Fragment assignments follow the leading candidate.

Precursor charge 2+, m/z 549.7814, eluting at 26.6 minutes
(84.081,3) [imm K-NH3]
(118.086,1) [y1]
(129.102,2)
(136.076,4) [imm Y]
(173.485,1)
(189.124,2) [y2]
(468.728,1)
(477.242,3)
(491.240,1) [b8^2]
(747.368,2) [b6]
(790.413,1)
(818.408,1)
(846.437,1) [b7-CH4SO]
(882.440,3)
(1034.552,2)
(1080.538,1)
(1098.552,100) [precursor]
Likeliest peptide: KM(+15.99)EKDVYAV
Match probability: 90%
PTMs: oxidation on M2; Molecular formula: C48H79N11O16S; Mass error: +5.0 ppm; Backbone bonds with an ion: 3 of 8; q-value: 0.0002; Species: Homo sapiens; Neutral mass: 1097.548 Da

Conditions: The sample under study is from Homo sapiens. Sample conditions: run type: fraction series; strain: SK-N-MC expressing HLA-A*02:01; material: cells; health: Ewing sarcoma; treatment: untreated; extract: HLA class I peptides (bb7.2 immunoprecipitation); fraction: 4. Protease: none. Instrument = Orbitrap Fusion.